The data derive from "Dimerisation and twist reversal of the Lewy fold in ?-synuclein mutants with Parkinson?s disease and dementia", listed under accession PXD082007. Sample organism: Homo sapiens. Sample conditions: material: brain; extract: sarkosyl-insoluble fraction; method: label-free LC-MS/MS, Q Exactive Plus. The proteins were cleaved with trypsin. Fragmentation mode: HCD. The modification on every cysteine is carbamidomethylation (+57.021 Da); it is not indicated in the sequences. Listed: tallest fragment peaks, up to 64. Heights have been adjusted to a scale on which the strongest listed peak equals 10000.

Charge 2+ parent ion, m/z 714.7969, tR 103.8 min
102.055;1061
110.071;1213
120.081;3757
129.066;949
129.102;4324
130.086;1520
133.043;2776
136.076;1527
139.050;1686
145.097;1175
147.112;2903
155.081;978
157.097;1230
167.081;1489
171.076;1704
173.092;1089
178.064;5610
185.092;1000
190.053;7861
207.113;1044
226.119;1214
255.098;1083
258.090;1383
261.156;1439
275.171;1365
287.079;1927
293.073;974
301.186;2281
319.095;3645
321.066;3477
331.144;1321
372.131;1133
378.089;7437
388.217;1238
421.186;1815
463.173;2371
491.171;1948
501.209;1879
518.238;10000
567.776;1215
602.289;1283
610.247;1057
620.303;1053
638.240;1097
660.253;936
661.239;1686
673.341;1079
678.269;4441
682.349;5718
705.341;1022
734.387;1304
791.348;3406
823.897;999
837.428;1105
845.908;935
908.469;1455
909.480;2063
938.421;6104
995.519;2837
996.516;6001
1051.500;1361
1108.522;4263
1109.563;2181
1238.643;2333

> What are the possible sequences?
1) CCGLFICPCNK: 99%

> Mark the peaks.
ion	m/z
y4	518.238
b3	378.089
y7	938.421
y5	678.269
y1-H2O	129.102
y9	1108.522
imm F	120.081
b2	321.066
y6	791.348
y1	147.112
a1	133.043
b4	491.171
y4-NH3	501.209
y3	421.186
y5-NH3	661.239
y1-NH3	130.086
y2	261.156
internal CP	258.090
y8	1051.500
internal CGL	331.144
internal PCN	372.131
b5	638.240
a5	610.247
a2	293.073